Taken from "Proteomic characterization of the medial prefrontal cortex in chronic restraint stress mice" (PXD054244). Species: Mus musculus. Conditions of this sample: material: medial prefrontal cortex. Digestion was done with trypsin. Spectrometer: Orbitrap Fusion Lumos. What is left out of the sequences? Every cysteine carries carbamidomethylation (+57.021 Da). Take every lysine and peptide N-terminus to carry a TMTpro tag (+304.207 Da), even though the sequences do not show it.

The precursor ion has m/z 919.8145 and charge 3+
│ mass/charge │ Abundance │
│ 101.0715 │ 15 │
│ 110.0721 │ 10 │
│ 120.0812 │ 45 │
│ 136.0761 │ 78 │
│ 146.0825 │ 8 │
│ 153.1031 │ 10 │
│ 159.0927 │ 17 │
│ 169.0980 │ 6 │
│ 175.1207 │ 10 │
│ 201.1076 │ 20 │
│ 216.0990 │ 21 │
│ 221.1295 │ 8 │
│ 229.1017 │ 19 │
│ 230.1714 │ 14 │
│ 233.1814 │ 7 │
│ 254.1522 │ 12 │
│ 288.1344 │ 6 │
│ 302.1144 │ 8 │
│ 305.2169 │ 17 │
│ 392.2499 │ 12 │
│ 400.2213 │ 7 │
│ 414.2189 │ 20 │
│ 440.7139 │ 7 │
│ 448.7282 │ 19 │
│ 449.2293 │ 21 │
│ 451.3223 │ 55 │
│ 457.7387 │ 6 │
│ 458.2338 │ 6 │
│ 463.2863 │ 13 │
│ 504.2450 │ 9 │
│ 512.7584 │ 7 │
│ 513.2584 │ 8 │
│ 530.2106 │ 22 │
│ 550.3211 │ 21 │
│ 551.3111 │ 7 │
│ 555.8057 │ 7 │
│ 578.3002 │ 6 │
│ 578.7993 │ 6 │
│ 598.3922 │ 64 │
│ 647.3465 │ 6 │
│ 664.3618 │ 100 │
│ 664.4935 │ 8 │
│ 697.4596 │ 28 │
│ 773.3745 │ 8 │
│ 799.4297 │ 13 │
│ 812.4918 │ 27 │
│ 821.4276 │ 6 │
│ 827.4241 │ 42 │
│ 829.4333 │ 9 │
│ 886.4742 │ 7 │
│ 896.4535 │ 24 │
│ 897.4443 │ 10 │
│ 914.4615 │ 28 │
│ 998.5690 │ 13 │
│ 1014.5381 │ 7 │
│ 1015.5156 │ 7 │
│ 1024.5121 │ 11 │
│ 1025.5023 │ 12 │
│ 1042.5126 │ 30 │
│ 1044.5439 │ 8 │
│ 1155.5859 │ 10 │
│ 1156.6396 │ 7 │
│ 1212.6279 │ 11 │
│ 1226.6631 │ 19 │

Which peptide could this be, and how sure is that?
SASNYSQLGTFAPMWDVFK - 99%

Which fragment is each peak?
ion	m/z
imm(Q)	101.0715
imm(F)	120.0812
imm(Y)	136.0761
imm(W)	159.0927
internal-AP	169.0980
internal-PM-CO	201.1076
internal-SQ	216.0990
internal-PM	229.1017
internal-WD	302.1144
cleaved tag	305.2169
b1	392.2499
internal-QLGT	400.2213
y1	451.3223
b2	463.2863
internal-PMWD	530.2106
b3	550.3211
y2	598.3922
b4-NH3	647.3465
b4	664.3618
y3	697.4596
a5	799.4297
y4	812.4918
b5	827.4241
b6-H2O	896.4535
b6-NH3	897.4443
b6	914.4615
y5	998.5690
b7-H2O	1024.5121
b7-NH3	1025.5023
b7	1042.5126
b8	1155.5859
b9	1212.6279
y7	1226.6631

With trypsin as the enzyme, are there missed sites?
No missed cleavages.

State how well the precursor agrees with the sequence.
Against the calculated m/z of 919.8116, the error is +3.2 ppm.